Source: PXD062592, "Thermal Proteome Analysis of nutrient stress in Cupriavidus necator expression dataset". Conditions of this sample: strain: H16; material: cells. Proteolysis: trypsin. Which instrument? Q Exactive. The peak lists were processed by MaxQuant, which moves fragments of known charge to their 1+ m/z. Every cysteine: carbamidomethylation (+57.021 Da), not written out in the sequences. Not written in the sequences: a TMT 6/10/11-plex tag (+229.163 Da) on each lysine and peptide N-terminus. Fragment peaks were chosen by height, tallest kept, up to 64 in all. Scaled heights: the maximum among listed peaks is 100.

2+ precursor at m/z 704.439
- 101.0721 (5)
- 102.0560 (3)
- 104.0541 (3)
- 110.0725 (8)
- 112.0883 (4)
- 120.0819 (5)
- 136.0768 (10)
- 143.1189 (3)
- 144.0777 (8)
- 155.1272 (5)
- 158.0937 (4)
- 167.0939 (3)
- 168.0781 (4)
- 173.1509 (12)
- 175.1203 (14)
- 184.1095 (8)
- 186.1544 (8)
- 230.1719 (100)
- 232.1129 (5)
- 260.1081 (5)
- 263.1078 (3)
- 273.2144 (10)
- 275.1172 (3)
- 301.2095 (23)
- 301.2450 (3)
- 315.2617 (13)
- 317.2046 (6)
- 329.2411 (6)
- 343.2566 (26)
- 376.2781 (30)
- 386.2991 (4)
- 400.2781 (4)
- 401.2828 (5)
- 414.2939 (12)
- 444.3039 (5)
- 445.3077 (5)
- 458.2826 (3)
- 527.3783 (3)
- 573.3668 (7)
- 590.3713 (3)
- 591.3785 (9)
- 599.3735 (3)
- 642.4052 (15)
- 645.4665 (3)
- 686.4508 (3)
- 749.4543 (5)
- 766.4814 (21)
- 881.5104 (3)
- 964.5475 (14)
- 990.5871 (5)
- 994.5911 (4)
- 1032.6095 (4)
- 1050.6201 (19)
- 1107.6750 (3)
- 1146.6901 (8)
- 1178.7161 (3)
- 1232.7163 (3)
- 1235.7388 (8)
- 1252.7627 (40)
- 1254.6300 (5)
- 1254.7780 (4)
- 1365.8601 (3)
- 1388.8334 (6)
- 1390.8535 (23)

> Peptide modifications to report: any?
No.

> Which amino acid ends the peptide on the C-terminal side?
K = lysine.

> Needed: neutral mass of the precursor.
It comes to 1406.863 Da, via (m/z − 1.00728) × 2.

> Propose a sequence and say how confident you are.
AILDAYRK
ID confidence: 0.90

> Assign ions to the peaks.
imm R-NH3	112.0883
imm Y	136.0768
intact tag	230.1719
a1	273.2144
b1	301.2095
y1	376.2781
a2	386.2991
b2	414.2939
b3	527.3783
b4	642.4052
y4-NH3	749.4543
y4	766.4814
y5	881.5104
y6	994.5911
b7	1032.6095
y7	1107.6750

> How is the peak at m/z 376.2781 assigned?
m/z 376.2781 corresponds to y1, i.e. the last residue (K), charge 1+.

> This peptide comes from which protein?
C4-dicarboxylate ABC transporter substrate-binding protein (H16_A1508, Q0KBI1), residues 314 to 321.